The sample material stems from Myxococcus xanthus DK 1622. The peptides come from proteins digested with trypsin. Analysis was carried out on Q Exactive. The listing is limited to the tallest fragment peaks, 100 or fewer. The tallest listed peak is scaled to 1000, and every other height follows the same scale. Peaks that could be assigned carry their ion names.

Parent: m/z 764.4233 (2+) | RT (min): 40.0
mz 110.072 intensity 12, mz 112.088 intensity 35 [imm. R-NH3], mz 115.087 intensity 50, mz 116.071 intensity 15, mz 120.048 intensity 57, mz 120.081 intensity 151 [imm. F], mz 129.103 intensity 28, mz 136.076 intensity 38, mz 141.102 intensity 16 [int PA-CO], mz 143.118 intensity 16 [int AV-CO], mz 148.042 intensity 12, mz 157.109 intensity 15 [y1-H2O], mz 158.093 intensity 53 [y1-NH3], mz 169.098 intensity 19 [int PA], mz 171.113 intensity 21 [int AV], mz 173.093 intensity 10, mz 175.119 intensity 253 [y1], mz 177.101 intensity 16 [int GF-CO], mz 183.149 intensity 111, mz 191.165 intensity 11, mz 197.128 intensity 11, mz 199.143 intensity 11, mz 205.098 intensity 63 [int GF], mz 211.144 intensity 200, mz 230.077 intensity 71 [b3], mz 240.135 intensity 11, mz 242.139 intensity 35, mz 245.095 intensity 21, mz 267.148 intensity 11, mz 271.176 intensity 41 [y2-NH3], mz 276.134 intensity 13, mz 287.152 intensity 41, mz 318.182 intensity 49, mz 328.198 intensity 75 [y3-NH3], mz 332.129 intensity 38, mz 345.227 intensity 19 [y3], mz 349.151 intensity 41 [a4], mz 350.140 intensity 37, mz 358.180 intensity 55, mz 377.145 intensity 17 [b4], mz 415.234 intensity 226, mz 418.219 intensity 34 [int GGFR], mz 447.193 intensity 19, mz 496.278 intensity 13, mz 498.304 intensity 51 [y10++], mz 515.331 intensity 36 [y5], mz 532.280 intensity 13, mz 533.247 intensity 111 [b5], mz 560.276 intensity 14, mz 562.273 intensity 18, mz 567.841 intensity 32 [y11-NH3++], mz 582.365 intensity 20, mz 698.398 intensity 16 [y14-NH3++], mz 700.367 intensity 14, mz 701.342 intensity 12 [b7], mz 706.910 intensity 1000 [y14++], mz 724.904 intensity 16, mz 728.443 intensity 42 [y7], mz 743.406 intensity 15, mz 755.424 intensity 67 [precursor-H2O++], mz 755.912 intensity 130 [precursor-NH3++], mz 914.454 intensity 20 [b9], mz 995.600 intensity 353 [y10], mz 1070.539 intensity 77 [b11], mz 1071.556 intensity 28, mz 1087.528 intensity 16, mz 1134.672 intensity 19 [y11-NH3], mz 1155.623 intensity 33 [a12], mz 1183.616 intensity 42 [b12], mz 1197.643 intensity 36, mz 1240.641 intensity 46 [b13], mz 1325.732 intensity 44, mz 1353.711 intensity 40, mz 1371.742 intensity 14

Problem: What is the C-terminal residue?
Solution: The residue is arginine (R).

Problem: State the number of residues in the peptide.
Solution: It contains 15 residues.

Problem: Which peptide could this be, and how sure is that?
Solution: DGGFRPAVNVGLGLR
Chance of being right: 0.99
Close rivals: none found

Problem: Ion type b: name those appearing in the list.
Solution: b3, b4, b5, b7, b9, b11, b12 and b13.

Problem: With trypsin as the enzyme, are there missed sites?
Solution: There are none.